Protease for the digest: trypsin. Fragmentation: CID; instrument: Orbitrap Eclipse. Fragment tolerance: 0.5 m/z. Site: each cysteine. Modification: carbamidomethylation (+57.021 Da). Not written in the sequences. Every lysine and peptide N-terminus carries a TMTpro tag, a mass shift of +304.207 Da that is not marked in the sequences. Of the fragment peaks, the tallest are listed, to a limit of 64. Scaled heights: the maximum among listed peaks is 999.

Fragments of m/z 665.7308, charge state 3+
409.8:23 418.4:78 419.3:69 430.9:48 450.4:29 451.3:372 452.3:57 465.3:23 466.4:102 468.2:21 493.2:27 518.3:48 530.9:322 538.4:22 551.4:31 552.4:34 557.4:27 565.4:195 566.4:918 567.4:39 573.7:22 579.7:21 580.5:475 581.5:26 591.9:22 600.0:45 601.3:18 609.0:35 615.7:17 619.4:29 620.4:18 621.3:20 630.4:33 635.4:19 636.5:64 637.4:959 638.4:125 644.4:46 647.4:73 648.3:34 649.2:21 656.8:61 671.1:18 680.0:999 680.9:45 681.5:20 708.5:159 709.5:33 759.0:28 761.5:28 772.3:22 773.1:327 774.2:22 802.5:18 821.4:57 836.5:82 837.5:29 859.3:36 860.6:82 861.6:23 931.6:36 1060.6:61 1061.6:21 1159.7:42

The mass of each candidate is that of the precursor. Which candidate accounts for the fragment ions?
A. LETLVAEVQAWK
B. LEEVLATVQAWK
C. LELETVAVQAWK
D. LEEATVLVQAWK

Option A.

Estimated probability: 99%
Peak assignments:
b10++ 680.0
y2 637.4
b8++ 580.5
y1 451.3
b11++ 773.1
b7++ 530.9
y3 708.5
y2 iso1 638.4
b6++ 466.4
b5 860.6
y4 836.5
b1 418.4
b7 1060.6
y1 iso1 452.3
b9++ 644.4
b8 1159.7
b6 931.6
b3-H2O 630.4
y3 iso1 709.5
y4 iso1 837.5
y2-H2O 619.4
b4 761.5
b5 iso1 861.6
b7 iso1 1061.6